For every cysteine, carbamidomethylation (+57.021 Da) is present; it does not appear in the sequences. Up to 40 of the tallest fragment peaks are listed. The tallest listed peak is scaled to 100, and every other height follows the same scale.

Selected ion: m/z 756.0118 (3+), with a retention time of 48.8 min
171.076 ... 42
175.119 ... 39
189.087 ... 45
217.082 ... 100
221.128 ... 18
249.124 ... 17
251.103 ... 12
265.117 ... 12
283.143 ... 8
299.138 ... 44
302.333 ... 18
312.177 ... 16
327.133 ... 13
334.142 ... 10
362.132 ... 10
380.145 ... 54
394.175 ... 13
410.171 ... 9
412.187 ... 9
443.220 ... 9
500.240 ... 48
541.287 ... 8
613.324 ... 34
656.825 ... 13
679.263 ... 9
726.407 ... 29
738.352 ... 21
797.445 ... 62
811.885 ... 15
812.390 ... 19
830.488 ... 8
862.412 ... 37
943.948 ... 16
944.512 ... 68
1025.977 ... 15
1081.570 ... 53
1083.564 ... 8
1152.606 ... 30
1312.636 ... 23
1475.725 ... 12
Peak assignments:
m/z 175.12: y1
m/z 312.18: y2
m/z 443.22: y3
m/z 500.24: y4
m/z 613.32: y5
m/z 726.41: y6
m/z 797.45: y7
m/z 944.51: y8
m/z 1081.57: y9
m/z 541.29: y9++
m/z 1152.61: y10
m/z 1312.64: y11
m/z 656.83: y11++
m/z 738.35: y12++
m/z 811.89: y13++
m/z 862.41: y14++
m/z 943.95: y15++
m/z 217.08: b2
m/z 380.15: b3
m/z 362.13: b3-H2O
m/z 189.09: a2
m/z 221.13: int TF-CO
m/z 249.12: int TF
m/z 265.12: int YT
m/z 299.14: int YY-CO
m/z 327.13: int YY
m/z 394.18: int YTF-H2O
m/z 412.19: int YTF
m/z 812.39: y13++ isotope
First choice: TDYYTFYCAHFALLGMHR - 0.99
Mods: only the fixed ones | Molecular formula: C105H144N26O27S2 | Theoretical neutral mass: 2265.0136 Da | Bond coverage: 16 of 17 | Observed mass: 2265.014 Da | Order not shown by the fragments: T1-D2

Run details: Biological source: Giardia duodenalis assemblage B. Recorded for this sample: strain: WBC6; material: trophozoites; genotype: wild type (untransfected); medium: modified TYI-S-33. The proteins were cleaved with trypsin. Acquisition details: instrument Q Exactive HF, fragmentation HCD.